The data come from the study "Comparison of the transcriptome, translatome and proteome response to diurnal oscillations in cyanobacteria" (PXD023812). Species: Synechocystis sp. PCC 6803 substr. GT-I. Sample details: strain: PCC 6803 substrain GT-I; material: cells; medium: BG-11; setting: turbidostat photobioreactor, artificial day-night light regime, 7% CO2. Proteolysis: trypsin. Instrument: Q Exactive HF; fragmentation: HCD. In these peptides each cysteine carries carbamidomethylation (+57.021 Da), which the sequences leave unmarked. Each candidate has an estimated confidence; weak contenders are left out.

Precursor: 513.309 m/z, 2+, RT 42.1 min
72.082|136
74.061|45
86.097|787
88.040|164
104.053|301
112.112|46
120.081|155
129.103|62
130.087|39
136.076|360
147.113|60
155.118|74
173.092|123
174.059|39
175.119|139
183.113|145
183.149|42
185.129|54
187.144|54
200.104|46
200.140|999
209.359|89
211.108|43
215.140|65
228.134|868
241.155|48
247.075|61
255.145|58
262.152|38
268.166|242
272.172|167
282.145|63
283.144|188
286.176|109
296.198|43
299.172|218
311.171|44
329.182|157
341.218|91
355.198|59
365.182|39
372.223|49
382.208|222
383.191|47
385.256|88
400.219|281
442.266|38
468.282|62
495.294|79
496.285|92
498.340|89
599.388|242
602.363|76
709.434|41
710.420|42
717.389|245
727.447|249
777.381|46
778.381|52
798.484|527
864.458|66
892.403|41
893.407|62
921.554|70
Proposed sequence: NLAQTLLPR (firm)
Modified residues: none
Molecular formula: C45H80N14O13
Monoisotopic mass: 1024.6029 Da
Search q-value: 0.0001
Taxon: Synechocystis sp.
Measured neutral mass: 1024.603 Da
Order not shown by the fragments: N1-L2
Ions assigned: 175.119: y1 | 272.172: y2 | 385.256: y3 | 498.340: y4 | 599.388: y5 | 727.447: y6 | 798.484: y7 | 228.134: b2 | 299.172: b3 | 255.145: y2-NH3 | 709.434: y6-H2O | 710.420: y6-NH3 | 211.108: b2-NH3 | 282.145: b3-NH3 | 200.140: a2 | 185.129: int LA | 187.144: int TL-CO | 200.104: int AQ | 215.140: int TL | 74.061: immonium T | 86.097: immonium L/I